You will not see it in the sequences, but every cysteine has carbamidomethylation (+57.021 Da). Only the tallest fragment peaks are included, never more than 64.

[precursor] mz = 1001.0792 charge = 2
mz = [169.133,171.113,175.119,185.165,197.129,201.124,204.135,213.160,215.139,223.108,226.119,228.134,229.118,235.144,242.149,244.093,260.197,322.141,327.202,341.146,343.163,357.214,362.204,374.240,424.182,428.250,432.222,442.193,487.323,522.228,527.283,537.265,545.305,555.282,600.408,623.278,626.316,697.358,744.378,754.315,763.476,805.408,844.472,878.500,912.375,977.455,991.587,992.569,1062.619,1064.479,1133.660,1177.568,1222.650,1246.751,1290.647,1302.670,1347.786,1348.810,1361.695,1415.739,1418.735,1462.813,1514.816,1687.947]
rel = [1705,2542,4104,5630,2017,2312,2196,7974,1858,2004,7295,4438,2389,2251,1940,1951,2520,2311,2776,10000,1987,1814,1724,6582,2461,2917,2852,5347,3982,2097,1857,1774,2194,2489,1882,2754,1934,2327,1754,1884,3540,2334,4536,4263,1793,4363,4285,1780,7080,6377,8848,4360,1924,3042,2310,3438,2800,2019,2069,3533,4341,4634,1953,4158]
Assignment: VLTPQDTLAAIDYLINLK (almost certain, 99%)
Chemical formula: C92H153N21O28
Matched intensity: 48%
Precursor neutral mass: 2000.144 Da
What each peak is: 260.197 -> y2; 374.240 -> y3; 487.323 -> y4; 600.408 -> y5; 763.476 -> y6; 878.500 -> y7; 991.587 -> y8; 1062.619 -> y9; 1133.660 -> y10; 1246.751 -> y11; 1347.786 -> y12; 1462.813 -> y13; 1687.947 -> y15; 844.472 -> y15 2+; 213.160 -> b2; 1514.816 -> b14; 357.214 -> y3-NH3; 185.165 -> a2; 992.569 -> prec-NH3 2+; 341.146 -> int. PQD; 442.193 -> int. TPQD; 555.282 -> int. PQDTL; 626.316 -> int. PQDTLA

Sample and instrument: Proteolysis was carried out with trypsin. Spectra from Q Exactive.